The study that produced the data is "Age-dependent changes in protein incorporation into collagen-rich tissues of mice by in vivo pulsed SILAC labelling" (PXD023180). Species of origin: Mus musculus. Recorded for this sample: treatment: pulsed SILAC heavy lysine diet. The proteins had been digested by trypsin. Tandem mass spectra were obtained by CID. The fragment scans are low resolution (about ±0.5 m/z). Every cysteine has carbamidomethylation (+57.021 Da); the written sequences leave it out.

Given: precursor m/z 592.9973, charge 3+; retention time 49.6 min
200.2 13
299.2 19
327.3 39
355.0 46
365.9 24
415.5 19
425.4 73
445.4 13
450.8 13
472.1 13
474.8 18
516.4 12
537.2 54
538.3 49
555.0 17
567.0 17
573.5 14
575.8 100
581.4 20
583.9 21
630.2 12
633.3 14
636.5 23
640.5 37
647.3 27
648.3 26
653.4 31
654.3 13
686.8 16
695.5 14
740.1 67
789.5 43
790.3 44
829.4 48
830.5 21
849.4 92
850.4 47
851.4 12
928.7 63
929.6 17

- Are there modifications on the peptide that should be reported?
  No modification to report.

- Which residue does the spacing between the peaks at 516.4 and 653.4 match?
  Taking the difference yields 137.0, in agreement with histidine (H), residue mass 137.1.

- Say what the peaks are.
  [(516.4, "y4"), (653.4, "y5 +H"), (327.3, "y5++"), (849.4, "y7 +PV"), (425.4, "y7++"), (474.8, "y8++ +V"), (633.3, "b5"), (365.9, "b6++ +P"), (829.4, "b7 +V"), (415.5, "b7++"), (928.7, "b8 +V"), (830.5, "b7 isotope"), (850.4, "y7 isotope"), (929.6, "b8 isotope")]

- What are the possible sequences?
  DRPTYPVVPVHLDRL
ID confidence: very high, 99%

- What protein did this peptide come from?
  Ribonuclease 2B (Rnase2b, O35292), residues 140 to 154.

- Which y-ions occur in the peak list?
  y4, y5, y7 and y8.

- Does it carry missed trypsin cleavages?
  1 found, after R14.

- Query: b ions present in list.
  b5, b6, b7 and b8.